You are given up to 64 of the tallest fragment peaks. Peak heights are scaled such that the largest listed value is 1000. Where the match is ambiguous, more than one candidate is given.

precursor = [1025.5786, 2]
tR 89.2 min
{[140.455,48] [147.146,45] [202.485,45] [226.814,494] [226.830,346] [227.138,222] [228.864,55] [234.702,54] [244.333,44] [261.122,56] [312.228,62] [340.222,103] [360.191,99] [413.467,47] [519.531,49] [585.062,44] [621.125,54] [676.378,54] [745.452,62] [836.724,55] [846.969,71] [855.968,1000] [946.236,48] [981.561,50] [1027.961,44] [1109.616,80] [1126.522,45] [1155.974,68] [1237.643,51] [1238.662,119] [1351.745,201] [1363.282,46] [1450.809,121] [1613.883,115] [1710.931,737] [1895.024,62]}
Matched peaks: b2 227.138; int PY 261.122; a3 312.228; b3 340.222; int PYV 360.191; y9²⁺ 676.378; y12-H2O²⁺ 846.969; y12²⁺ 855.968; y6 981.561; y7 1109.616; y8 1238.662; y9 1351.745; y10 1450.809; y11 1613.883; y12 1710.931
Best match: [+42.0106]-ALIPYVIEQTSK[+304.2071]GER
Conf.: 99%
Chemical formula: C86[13C]7H153N21[15N]2O28 | Calculated mass: 2049.1431 Da | Mass error: -0.2 ppm | Intensity explained: 63% | From protein: ATP-dependent Clp protease proteolytic subunit (clpP, Q6MH11) | Protein positions: 13-27 | Neutral mass: 2049.143 Da | Residues whose order the peaks leave open: A1-L2, T10-R15

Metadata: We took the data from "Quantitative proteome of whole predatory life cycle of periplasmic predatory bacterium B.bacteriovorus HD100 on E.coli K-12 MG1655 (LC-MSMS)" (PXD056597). Origin (species): Bdellovibrio bacteriovorus HD100. Sample conditions: strain: HD100 and K-12 MG1655; material: cell pellet; genotype: wild type; medium: Ca/HEPES buffer. Proteins were proteolysed with trypsin. For these measurements the instrument was Orbitrap Fusion Lumos.